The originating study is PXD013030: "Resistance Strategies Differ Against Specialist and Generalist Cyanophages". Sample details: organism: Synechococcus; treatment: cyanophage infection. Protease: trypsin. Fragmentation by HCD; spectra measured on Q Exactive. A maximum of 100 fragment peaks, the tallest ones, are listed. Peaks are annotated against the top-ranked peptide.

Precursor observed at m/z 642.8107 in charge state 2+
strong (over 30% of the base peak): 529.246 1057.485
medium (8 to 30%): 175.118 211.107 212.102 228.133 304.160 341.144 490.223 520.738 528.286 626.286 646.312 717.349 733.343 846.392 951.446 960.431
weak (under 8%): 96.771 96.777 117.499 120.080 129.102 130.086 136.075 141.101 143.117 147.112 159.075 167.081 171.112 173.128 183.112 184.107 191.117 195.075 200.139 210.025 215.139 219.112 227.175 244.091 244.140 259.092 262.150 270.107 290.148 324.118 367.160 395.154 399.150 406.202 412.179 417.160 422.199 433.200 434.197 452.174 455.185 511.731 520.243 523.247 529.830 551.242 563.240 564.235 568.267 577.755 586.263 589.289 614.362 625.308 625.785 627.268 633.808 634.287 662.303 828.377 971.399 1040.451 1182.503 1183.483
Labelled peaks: 175.118: y1 | 304.160: y2 | 433.200: y3 | 490.223: y4 | 589.289: y5 | 646.312: y6 | 717.349: y7 | 846.392: y8 | 960.431: y9 | 1057.485: y10 | 529.246: y10^2 | 586.263: y11^2 | 228.133: b2 | 568.267: b5 | 828.377: y8-H2O | 1040.451: y10-NH3 | 520.243: y10-H2O^2 | 520.738: y10-NH3^2 | 577.755: y11-NH3^2 | 211.107: b2-NH3 | 422.199: b4-NH3 | 551.242: b5-NH3 | 200.139: a2 | 633.808: precursor-H2O^2 | 184.107: internal NP-CO | 212.102: internal NP | 244.091: internal NE | 259.092: internal EE | 341.144: internal PNE | 412.179: internal PNEA | 455.185: internal NPNE
Proposed sequence: LNPNEAGVGEER 0.99
Mods: none | Theoretical neutral mass: 1283.6106 Da | Explained intensity: 69% | Backbone bonds with an ion: 11 of 11 | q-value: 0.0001 | Order not shown by the fragments: none